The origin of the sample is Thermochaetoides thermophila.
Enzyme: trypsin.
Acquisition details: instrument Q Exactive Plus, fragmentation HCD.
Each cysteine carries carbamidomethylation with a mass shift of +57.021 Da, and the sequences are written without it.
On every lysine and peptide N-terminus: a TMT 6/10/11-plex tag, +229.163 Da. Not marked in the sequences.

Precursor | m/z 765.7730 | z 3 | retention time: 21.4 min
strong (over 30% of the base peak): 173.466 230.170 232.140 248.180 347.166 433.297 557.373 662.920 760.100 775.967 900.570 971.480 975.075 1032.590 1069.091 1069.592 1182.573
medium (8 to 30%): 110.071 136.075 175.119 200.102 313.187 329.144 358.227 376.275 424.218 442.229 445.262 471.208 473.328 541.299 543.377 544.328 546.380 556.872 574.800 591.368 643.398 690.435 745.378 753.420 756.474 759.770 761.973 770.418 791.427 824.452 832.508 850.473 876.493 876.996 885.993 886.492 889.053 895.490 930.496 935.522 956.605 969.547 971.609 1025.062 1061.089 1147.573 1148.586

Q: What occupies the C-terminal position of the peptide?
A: R, that is, arginine.

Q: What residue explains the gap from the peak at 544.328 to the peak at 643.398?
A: The distance between the peaks is 99.070, which fits the residue mass of valine (V), 99.068.

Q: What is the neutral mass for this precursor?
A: 2294.297 Da, from (m/z − 1.00728) × 3.

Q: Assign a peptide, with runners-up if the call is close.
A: QSVVLKPNPEILGDDGR
Probability correct: 99%

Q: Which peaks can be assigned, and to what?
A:
557.373	b6^2
232.140	y2
1182.573	y11
1032.590	b15^2
230.170	cleaved tag
775.967	b10^2
662.920	b8^2
347.166	y3
975.075	b14^2
760.100	prec-NH3^3
971.480	y9
969.547	y16^2
832.508	b11^2
643.398	b4
358.227	b1
759.770	prec-H2O^3
544.328	b3
1061.089	b16^2
745.378	y7
175.119	y1
756.474	b5
770.418	y12^2
876.996	y14^2 isotope
889.053	b12^2
445.262	b2
876.493	y14^2

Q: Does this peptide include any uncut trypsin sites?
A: None were missed.

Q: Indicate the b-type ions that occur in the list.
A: b1, b2, b3, b4, b5, b6, b8, b10, b11, b12, b14, b15 and b16.

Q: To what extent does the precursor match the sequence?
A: Error in ppm: -1.2 (calculated m/z 765.7739).

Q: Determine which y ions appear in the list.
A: y1, y2, y3, y7, y9, y11, y12, y14 and y16.